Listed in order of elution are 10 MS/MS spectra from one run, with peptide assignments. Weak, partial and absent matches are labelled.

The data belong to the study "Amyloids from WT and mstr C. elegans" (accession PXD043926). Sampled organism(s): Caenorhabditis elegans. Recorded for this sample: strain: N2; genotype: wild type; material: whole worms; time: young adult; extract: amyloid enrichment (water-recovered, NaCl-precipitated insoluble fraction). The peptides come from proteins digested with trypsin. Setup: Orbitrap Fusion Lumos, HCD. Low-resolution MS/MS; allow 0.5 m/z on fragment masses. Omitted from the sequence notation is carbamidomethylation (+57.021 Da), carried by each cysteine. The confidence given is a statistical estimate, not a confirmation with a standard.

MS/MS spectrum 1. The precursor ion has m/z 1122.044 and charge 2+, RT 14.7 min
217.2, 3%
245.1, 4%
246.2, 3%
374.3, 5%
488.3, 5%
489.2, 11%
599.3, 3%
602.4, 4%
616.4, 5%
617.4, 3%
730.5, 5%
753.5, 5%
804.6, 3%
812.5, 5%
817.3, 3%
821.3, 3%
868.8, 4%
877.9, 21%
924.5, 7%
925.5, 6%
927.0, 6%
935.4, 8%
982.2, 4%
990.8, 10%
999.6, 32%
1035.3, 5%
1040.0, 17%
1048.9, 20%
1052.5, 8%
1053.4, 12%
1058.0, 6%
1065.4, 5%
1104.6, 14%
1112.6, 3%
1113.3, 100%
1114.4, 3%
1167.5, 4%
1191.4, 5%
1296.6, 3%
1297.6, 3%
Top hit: LMEDLQSEEDKGNHQNKVK selected as M+1
Confidence: very strong, 98%
Calculated monoisotopic mass: 2241.0696 Da | Bonds covered: 15 of 18 | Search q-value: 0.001 | Taxon: Caenorhabditis elegans | Measured neutral mass: 2242.073 Da (M+1 peak)
Interpreted peaks: 999.6 = y17++, 877.9 = b15++ or y15++, 1048.9 = b18++, 1040.0 = b18-NH3++ or b18-H2O++, 489.2 = b4+, 1052.5 = y9+, 924.5 = y8+, 374.3 = y3+, 730.5 = b6+, 616.4 = y5+, 488.3 = y4+, 753.5 = y6+, 245.1 = b2+, 602.4 = b5+, 1167.5 = y10+, 1112.6 = precursor-H2O++, 1296.6 = y11+, 246.2 = y2+, 817.3 = b7+, 217.2 = a2+

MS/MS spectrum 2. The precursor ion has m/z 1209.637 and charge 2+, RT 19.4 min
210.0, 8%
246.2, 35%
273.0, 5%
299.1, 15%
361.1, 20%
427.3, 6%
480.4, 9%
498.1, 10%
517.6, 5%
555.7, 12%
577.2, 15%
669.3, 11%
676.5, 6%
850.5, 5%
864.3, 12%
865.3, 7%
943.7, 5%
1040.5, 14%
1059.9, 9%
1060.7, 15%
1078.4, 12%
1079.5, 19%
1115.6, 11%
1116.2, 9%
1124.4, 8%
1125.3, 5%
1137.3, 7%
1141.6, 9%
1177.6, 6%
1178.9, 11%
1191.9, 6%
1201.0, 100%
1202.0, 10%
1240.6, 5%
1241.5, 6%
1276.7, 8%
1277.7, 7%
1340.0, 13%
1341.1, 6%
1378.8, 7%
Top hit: AVQKAGNENKTVVTLSTVTDDAR selected as M+1
Confidence: very strong, 99%
Calculated monoisotopic mass: 2416.2558 Da | Bonds covered: 13 of 22 | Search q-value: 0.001 | Taxon: Caenorhabditis elegans | Measured neutral mass: 2417.259 Da (M+1 peak)
Interpreted peaks: 1201.0 = precursor-NH3++, 246.2 = y2+, 361.1 = y3+, 577.2 = y5+, 299.1 = b3+, 1040.5 = b10+, 1340.0 = b13+, 1078.4 = y10+, 864.3 = y8+, 669.3 = b7+, 498.1 = b5+, 1141.6 = b11+, 1059.9 = y20++, 480.4 = b5-H2O+, 1124.4 = b11-NH3+ or y21++, 1276.7 = y12+, 1277.7 = y12+ iso1, 865.3 = y8+ iso1, 1177.6 = y11+, 427.3 = b4+, 1341.1 = b13+ iso1, 676.5 = y6+, 1240.6 = b12+

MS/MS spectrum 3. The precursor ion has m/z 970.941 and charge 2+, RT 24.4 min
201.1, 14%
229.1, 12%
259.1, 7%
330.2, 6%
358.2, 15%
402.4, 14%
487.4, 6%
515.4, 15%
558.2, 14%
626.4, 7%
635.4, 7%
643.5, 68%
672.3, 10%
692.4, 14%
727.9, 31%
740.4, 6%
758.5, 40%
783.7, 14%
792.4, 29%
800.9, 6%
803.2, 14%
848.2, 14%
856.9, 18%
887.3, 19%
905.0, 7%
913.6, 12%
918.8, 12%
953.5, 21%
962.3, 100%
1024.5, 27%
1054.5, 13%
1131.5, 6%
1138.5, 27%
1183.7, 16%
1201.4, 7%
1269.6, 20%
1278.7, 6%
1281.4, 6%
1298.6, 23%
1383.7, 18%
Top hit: DLEEANMNHEN(deam)QLGGLR
Confidence: very strong, 98%
Calculated monoisotopic mass: 1939.8694 Da | Bonds covered: 13 of 16 | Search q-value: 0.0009 | Taxon: Caenorhabditis elegans | Measured neutral mass: 1939.867 Da
Interpreted peaks: 962.3 = precursor-H2O++, 643.5 = y6+, 758.5 = y7+, 727.9 = y13++, 792.4 = y14++, 1024.5 = y9+, 1138.5 = y10+, 1298.6 = b11+, 1269.6 = y11+, 887.3 = y8+, 856.9 = y15++, 1383.7 = y12+, 1183.7 = b10+, 515.4 = y5+, 358.2 = b3+, 692.4 = y12++, 201.1 = a2+, 803.2 = b7+, 848.2 = y15-H2O++, 558.2 = b5+, 783.7 = y14-H2O++, 402.4 = y4+, 1054.5 = b9+, 913.6 = y16++, 229.1 = b2+, 672.3 = b6+, 635.4 = y11++, 487.4 = b4+, 330.2 = a3+, 1281.4 = b11-NH3+, 740.4 = y7-H2O+

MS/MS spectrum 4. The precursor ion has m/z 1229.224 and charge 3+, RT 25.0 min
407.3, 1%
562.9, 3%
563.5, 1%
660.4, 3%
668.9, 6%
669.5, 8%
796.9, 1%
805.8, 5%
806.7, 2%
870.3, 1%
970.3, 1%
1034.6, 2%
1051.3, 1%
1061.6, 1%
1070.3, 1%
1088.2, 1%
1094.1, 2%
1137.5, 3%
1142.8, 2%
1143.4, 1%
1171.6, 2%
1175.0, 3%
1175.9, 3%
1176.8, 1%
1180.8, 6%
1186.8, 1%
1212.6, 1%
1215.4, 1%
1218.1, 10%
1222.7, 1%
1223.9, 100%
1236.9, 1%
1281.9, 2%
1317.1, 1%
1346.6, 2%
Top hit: QRPREEQAEPDGTDEAEKASNMYGIGCEEFLK selected as M+1
Confidence: strong, 90%
Calculated monoisotopic mass: 3683.6468 Da | Bonds covered: 3 of 31 | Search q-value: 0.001 | Taxon: Caenorhabditis elegans | Measured neutral mass: 3684.650 Da (M+1 peak)
Interpreted peaks: 668.9 = b11++, 805.8 = b14++, 1175.0 = y21++, 562.9 = b9++, 1137.5 = y20-H2O++

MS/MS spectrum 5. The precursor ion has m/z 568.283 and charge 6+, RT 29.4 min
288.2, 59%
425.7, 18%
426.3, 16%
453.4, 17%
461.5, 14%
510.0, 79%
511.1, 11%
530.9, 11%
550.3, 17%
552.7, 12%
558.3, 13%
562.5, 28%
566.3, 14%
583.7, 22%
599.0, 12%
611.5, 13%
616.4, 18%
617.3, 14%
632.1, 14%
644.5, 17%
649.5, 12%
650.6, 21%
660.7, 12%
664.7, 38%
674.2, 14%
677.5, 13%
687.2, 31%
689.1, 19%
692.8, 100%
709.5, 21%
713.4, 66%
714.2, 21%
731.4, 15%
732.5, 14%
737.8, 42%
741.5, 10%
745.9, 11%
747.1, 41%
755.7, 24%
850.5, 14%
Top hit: WAKAPPVEHFDRQHFVEYFPAHFYDLR selected as M+2
Confidence: strong, 90%
Calculated monoisotopic mass: 3401.6523 Da | Bonds covered: 7 of 26 | Taxon: Caenorhabditis elegans | Measured neutral mass: 3403.654 Da (M+2 peak)
Interpreted peaks: 692.8 = b17+++, 510.0 = y8++, 713.4 = y5+, 288.2 = y2+, 747.1 = b18+++, 566.3 = y4+, 850.5 = y6+

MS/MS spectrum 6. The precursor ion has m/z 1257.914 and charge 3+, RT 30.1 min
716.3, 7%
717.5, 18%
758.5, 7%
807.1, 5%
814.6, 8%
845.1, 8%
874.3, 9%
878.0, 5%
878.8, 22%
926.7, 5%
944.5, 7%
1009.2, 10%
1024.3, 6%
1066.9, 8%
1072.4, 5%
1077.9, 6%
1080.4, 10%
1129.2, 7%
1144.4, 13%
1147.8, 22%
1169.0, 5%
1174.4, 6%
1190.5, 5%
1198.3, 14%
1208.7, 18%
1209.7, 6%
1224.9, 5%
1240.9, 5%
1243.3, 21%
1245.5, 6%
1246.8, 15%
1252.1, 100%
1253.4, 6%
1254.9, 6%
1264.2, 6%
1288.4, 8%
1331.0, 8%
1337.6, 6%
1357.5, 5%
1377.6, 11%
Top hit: TNDQDRDSQGFIHLQMGTNKFANQAGMTGFGMPR selected as M+1
Confidence: strong, 85%
Calculated monoisotopic mass: 3769.7148 Da | Bonds covered: 10 of 33 | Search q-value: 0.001 | Taxon: Caenorhabditis elegans | Measured neutral mass: 3770.720 Da (M+1 peak)
Interpreted peaks: 878.8 = b15++, 1147.8 = y31+++, 1208.7 = b21-H2O++, 1144.4 = b20++, 1377.6 = b12+, 1080.4 = b19++, 1066.9 = y29+++, 814.6 = b14++, 1129.2 = y21++, 1024.3 = y10+, 1337.6 = y13+

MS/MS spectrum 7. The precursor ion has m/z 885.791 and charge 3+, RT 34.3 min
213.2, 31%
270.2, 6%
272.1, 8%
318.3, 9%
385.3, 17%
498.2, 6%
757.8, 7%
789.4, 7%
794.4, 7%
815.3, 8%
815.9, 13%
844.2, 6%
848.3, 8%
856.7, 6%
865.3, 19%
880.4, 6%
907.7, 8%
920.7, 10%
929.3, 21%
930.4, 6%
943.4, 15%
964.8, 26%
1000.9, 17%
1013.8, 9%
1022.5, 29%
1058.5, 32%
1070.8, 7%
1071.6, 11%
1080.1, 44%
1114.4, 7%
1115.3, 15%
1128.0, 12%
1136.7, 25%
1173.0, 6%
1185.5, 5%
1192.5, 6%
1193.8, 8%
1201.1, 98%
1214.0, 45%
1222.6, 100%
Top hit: LVGDLDDAQVDVERANGVASALEK(carb)K
Confidence: moderate, 75%
Competing matches: LVGDLDDAQVDVERANGVASALEKK(carb), very weak, 5%
The fragments leave the site open.
Taxon: Caenorhabditis elegans | Measured neutral mass: 2654.351 Da
Interpreted peaks, taking the likeliest candidate: 213.2 = b2+, 1022.5 = y19++, 964.8 = y18++, 929.3 = y17++, 865.3 = y16++, 385.3 = b4+, 815.9 = y15++, 318.3 = y2+, 848.3 = y24+++, 1193.8 = y22++, 789.4 = y7+, 1070.8 = y20-H2O++, 270.2 = b3+, 498.2 = b5+

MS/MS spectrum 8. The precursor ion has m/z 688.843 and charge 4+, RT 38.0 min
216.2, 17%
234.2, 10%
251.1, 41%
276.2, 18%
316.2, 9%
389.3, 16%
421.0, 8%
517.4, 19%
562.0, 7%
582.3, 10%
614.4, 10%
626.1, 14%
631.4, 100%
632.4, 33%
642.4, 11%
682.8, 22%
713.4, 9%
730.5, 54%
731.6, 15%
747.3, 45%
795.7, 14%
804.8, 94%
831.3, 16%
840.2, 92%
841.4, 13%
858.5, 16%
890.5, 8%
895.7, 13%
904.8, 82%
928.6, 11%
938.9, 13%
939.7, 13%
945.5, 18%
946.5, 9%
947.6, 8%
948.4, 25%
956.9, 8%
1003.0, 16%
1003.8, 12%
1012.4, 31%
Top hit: LHSEN(deam)GDLVRQLEDAESQVNQLTR
Confidence: strong, 90%
Calculated monoisotopic mass: 2751.3424 Da | Bonds covered: 15 of 23 | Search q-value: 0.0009 | Taxon: Caenorhabditis elegans | Measured neutral mass: 2751.343 Da
Interpreted peaks: 631.4 = y5+, 804.8 = b14++, 840.2 = b15++, 904.8 = b16++, 730.5 = y6+, 747.3 = b13++, 251.1 = b2+, 632.4 = y5+ iso1, 1012.4 = b18++, 682.8 = b12++, 517.4 = y4+, 276.2 = y2+, 945.5 = y8+, 858.5 = y7+, 389.3 = y3+, 1003.0 = b18-H2O++, 731.6 = y6+ iso1, 626.1 = b11++, 895.7 = b16-H2O++, 928.6 = y8-NH3+, 614.4 = y5-NH3+, 234.2 = b4++ or b2-NH3+, 582.3 = b5+, 946.5 = y8+ iso1, 316.2 = y5++, 713.4 = y6-NH3+, 421.0 = y7-H2O++, 562.0 = b10++

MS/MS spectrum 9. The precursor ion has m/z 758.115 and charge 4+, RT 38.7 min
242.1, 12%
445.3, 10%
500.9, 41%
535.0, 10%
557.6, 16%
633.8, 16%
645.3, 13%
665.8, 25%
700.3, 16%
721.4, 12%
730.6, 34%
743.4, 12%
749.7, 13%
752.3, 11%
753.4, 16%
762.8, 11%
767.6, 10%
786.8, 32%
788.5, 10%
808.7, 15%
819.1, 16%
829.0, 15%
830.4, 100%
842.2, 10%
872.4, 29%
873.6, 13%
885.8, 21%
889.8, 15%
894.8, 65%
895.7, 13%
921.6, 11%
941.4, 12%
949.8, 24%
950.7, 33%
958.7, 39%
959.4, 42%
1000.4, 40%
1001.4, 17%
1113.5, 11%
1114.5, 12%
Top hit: NYQHEAEQLQESLEEEIEGKN(deam)EILR
Confidence: moderate, 80%
Measured neutral mass: 3028.431 Da
Interpreted peaks: 830.4 = y7+, 894.8 = y15++, 959.4 = y8+, 500.9 = b8++, 1000.4 = b8+, 958.7 = y16++, 730.6 = y12++, 786.8 = y13++ or y20+++, 872.4 = b7+, 665.8 = y11++, 1001.4 = b8+ iso1, 645.3 = y5+, 941.4 = y8-H2O+, 743.4 = b6+, 1113.5 = b9+

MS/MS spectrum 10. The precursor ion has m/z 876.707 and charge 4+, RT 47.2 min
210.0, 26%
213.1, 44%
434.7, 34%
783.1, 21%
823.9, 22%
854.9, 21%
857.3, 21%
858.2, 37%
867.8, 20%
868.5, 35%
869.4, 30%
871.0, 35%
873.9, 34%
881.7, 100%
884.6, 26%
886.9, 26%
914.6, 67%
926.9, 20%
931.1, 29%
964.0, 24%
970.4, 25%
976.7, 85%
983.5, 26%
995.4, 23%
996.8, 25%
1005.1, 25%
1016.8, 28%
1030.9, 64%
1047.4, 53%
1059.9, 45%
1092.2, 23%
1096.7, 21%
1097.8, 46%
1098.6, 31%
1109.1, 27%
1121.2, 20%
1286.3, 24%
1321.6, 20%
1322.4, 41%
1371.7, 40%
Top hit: VLNSYWVAEDSTYKFYEVVLIDPFHKAIR selected as M+1
Confidence: strong, 90%
Calculated monoisotopic mass: 3501.7973 Da | Bonds covered: 8 of 28 | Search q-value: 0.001 | Taxon: Caenorhabditis elegans | Measured neutral mass: 3502.799 Da (M+1 peak)
Interpreted peaks: 914.6 = y23+++, 1030.9 = y25+++, 1097.8 = y27+++ or b18++, 1059.9 = y26+++, 213.1 = b2+, 868.5 = y7+, 434.7 = y7++, 983.5 = y8+, 1096.7 = y9+, 1321.6 = y22++